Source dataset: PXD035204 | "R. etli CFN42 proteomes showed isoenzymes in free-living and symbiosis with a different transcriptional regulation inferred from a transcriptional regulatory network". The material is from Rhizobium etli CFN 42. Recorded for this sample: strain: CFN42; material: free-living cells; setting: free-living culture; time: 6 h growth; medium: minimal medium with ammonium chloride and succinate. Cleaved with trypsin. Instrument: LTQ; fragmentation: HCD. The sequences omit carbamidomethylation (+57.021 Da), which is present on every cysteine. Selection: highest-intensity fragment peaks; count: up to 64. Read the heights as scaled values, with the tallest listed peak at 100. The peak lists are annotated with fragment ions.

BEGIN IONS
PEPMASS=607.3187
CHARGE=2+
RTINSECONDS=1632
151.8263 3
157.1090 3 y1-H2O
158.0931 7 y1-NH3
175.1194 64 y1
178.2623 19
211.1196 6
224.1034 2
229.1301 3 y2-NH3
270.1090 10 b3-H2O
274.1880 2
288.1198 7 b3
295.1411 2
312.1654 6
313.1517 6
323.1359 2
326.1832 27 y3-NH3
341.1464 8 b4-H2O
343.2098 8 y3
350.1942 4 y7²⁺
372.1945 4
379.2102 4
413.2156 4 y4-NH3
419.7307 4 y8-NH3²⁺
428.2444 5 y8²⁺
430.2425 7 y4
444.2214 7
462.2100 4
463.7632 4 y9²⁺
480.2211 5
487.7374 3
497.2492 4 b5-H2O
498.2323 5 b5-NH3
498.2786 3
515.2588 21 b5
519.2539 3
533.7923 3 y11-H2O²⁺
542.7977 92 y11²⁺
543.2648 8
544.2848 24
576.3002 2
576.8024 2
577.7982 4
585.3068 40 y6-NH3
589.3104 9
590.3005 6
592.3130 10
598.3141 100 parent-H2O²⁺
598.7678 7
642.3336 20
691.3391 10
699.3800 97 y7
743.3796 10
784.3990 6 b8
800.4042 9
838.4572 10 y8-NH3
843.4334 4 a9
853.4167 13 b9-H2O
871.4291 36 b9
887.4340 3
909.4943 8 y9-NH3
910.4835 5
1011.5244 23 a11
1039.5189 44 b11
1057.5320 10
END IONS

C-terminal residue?
Arginine, R.

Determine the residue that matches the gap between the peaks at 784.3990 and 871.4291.
Delta = 87.0301; match: serine (S) (residue mass 87.0320).

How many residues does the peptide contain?
A total of 12 residues.

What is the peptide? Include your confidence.
EGTARPTASPAR [near certain]

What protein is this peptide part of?
Methyl-accepting chemotaxis protein (mcpAch, Q2KCT6), residues 634 to 645.